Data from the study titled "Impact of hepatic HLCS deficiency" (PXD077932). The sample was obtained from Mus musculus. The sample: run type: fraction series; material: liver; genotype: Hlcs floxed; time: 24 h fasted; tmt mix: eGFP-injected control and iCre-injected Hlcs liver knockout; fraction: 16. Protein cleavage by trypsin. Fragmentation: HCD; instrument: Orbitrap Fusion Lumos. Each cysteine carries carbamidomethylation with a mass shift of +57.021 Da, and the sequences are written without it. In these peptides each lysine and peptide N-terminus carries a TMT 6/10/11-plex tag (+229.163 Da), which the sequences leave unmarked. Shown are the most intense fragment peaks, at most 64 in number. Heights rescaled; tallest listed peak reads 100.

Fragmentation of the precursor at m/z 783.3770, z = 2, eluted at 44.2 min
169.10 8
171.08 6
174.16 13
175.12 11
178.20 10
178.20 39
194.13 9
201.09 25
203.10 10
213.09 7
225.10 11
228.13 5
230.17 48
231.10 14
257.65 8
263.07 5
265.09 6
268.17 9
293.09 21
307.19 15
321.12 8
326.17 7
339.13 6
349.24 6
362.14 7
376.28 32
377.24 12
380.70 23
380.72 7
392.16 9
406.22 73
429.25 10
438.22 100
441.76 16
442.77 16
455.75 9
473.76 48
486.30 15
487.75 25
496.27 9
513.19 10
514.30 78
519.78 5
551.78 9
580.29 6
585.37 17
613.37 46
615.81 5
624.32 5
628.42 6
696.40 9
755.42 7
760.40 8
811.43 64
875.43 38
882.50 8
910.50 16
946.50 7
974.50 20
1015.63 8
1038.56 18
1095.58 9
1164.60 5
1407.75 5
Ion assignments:
377.24 → b1 +F
514.30 → b2 +H
613.37 → b3 +V
760.40 → b4 +M[+15.9949]
875.43 → b5 +D
974.50 → b6 +V
487.75 → b6^2
551.78 → b7^2 +Q
580.29 → b8^2 +G
201.09 → y2-H2O
696.40 → b4-CH4SO
811.43 → b5-CH4SO
910.50 → b6-CH4SO
1038.56 → b7-CH4SO
1095.58 → b8-CH4SO
349.24 → a1
486.30 → a2
585.37 → a3
946.50 → a6
362.14 → int(VM[+15.9949]D)
230.17 → intact tag
Sequence: FHVM[+15.9949]DVQGSTEA
Posterior probability: 99%
Theoretical neutral mass: 1564.7394 Da; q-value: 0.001; From protein: Protein disulfide-isomerase A4 (Pdia4, P08003); Measured neutral mass: 1564.739 Da; Order taken from the database: S9-A12